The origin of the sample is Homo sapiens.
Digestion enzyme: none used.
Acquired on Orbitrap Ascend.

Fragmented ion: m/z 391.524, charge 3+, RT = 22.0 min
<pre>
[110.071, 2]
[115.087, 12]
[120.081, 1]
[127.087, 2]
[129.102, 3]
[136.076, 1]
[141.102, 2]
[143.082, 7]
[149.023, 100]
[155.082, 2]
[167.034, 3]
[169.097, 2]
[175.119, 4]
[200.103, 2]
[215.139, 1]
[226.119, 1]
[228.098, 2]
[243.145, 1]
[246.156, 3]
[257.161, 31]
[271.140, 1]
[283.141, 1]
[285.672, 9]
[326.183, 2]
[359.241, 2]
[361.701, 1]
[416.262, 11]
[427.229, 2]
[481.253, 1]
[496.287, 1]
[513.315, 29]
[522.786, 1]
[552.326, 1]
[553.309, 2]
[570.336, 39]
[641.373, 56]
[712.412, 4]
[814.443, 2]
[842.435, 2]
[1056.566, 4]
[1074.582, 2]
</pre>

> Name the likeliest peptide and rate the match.
DSEEAAGPALGR
Posterior probability: 0.99

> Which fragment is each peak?
y7+: 641.373
y6+: 570.336
y5++: 257.161
y5+: 513.315
internal-AA-CO: 115.087
y4+: 416.262
y6++: 285.672
internal-AA: 143.082
y8+: 712.412
y1+: 175.119
internal-GP: 155.082
internal-PA: 169.097
internal-GP-CO: 127.087
internal-PA-CO: 141.102
internal-AAG: 200.103
y6-NH3+: 553.309
y5-NH3+: 496.287
internal-AGP: 226.119

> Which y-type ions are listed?
y1, y4, y5, y6, y7 and y8.

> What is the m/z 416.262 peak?
What appears at m/z 416.262 is y4+, namely the last 4 residues (ALGR), charge 1+.

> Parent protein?
N-acetyl-beta-glucosaminyl-glycoprotein 4-beta-N-acetylgalactosaminyltransferase 1 (B4GALNT4, Q76KP1), residues 663 to 674.